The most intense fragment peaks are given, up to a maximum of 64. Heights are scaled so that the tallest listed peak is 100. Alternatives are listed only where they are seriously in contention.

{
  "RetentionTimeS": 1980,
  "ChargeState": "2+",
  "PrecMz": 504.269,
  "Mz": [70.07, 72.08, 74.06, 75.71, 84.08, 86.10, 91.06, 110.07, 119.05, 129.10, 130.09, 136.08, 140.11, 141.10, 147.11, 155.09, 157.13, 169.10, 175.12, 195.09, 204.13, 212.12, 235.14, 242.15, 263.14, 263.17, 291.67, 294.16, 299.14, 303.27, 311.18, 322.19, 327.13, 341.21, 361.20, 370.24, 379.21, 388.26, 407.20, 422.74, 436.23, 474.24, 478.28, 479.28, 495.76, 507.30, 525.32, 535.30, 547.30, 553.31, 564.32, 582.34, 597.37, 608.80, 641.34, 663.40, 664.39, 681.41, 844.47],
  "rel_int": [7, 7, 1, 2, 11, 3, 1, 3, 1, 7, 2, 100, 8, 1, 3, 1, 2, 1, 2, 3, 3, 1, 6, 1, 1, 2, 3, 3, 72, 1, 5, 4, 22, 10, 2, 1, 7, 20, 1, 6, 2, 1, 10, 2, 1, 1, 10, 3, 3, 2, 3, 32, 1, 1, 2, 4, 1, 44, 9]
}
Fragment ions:
72.08  Imm-V
84.08  Imm-K-NH3
110.07  Imm-H
129.10  y1-H2O
130.09  y1-NH3
136.08  Imm-Y
147.11  y1
195.09  int GH
204.13  y2
242.15  int K(prop)G
291.67  y5 2+
294.16  int VGH
299.14  a2
322.19  int HK(prop)
327.13  b2
341.21  y6 2+
370.24  y3-H2O
379.21  int GHK(prop)
388.26  y3
422.74  y7 2+
436.23  int GHK(prop)G
478.28  int VGHK(prop)
495.76  parent-NH3 2+
507.30  y4-H2O
525.32  y4
582.34  y5
681.41  y6
844.47  y7
Peptide call: YYVGHK(prop)GK
Reliability: fairly high, 90%
Competing matches: nothing close
Molecular formula: C48H70N12O12; Bonds covered: 7 of 7; Observed mass: 1006.523 Da; Residues whose order the peaks leave open: none

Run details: The sample was prepared from Homo sapiens. Sample details: strain: U2OS; material: cells (histone gel bands from total extract). The peptides come from proteins digested with trypsin. MS/MS on Q Exactive HF, fragmentation by HCD.